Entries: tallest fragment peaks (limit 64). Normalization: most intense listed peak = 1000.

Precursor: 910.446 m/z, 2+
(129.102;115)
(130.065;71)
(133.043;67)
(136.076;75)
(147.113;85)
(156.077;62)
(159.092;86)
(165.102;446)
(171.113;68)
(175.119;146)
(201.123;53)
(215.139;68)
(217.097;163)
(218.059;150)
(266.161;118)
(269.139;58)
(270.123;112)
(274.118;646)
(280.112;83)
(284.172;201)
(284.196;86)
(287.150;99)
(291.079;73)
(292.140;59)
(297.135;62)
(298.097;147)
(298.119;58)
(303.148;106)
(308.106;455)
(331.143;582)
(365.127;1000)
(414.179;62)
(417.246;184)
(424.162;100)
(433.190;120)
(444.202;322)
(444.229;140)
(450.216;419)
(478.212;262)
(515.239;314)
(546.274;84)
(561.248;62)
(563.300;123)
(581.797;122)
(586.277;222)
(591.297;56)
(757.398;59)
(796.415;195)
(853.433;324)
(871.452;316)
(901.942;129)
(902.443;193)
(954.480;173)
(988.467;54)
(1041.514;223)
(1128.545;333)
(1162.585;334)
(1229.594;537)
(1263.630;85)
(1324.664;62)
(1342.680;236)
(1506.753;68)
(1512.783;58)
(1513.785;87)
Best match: FC[Carbamidomethyl]GLLTSSTGPLAAC[Carbamidomethyl]HK
Confidence in the match: 0.99
PTMs: carbamidomethylation on C2 and carbamidomethylation on C15
Calculated monoisotopic mass: 1818.8757 Da
Bond coverage: 14 of 16
Fragment ions: 147.113 is y1; 284.172 is y2; 444.202 is y3; 515.239 is y4; 586.277 is y5; 796.415 is y7; 853.433 is y8; 954.480 is y9; 1041.514 is y10; 1128.545 is y11; 1229.594 is y12; 1342.680 is y13; 1512.783 is y15; 308.106 is b2; 365.127 is b3; 478.212 is b4; 591.297 is b5; 129.102 is y1-H2O; 266.161 is y2-H2O; 1324.664 is y13-H2O; 280.112 is a2; 450.216 is a4; 563.300 is a5; 171.113 is GL internal; 215.139 is LT internal; 218.059 is C[Carbamidomethyl]G internal; 284.196 is GLL internal; 298.097 is C[Carbamidomethyl]H internal; 331.143 is C[Carbamidomethyl]GL internal; 444.229 is C[Carbamidomethyl]GLL internal; 133.043 is immonium C(cam); 1513.785 is y15+i

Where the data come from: enzyme=trypsin. Instrument: Q Exactive (fragmentation by HCD).